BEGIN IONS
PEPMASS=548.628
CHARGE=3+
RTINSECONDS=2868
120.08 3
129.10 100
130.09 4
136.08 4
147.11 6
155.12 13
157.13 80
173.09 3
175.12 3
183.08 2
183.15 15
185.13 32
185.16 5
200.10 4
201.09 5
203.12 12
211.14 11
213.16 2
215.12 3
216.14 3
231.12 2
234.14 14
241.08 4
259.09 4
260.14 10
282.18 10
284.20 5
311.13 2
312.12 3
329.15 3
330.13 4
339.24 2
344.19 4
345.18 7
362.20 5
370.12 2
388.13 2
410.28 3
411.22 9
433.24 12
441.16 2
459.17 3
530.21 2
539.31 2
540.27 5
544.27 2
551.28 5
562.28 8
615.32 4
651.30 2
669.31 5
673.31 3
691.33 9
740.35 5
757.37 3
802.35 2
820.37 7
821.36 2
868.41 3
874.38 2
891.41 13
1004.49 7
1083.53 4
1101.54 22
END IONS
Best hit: ALVMKPLAEEEAQSK, 99%
Calculated mass: 1642.8600 Da; Backbone bonds with an ion: 13 of 14; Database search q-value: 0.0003; Protein match: Pyruvate-ferredoxin oxidoreductase (TDE_2198, Q73KL9); Taxon: Treponema denticola
Fragment annotation: 147.11 [y1] | 234.14 [y2] | 362.20 [y3] | 433.24 [y4] | 562.28 [y5] | 691.33 [y6] | 820.37 [y7] | 891.41 [y8] | 1004.49 [y9] | 1101.54 [y10] | 551.28 [y10^2+] | 615.32 [y11^2+] | 185.13 [b2] | 284.20 [b3] | 129.10 [y1-H2O] | 130.09 [y1-NH3] | 216.14 [y2-H2O] | 344.19 [y3-H2O] | 345.18 [y3-NH3] | 173.09 [y3-NH3^2+] | 544.27 [y5-H2O] | 673.31 [y6-H2O] | 874.38 [y8-NH3] | 1083.53 [y10-H2O] | 157.13 [a2] | 183.08 [int AE-H2O] | 183.15 [int PL-CO] | 185.16 [int LV-CO] | 200.10 [int AQ] | 201.09 [int AE] | 203.12 [int VM-CO] | 211.14 [int PL] | 213.16 [int LV] | 231.12 [int VM] | 241.08 [int EE-H2O] | 259.09 [int EE] | 260.14 [int MK] | 282.18 [int PLA] | 311.13 [int EAQ-H2O] | 312.12 [int AEE-H2O] | 329.15 [int EAQ] | 330.13 [int AEE] | 339.24 [int KPL] | 370.12 [int EEE-H2O] | 388.13 [int EEE] | 410.28 [int KPLA] | 411.22 [int PLAE] | 459.17 [int AEEE] | 540.27 [int PLAEE] | 669.31 [int PLAEEE]

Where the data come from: Sample organism: Treponema denticola ATCC 35405. Sample conditions: strain: ATCC 35405. Digested with trypsin. Acquisition details: instrument Q Exactive, fragmentation HCD.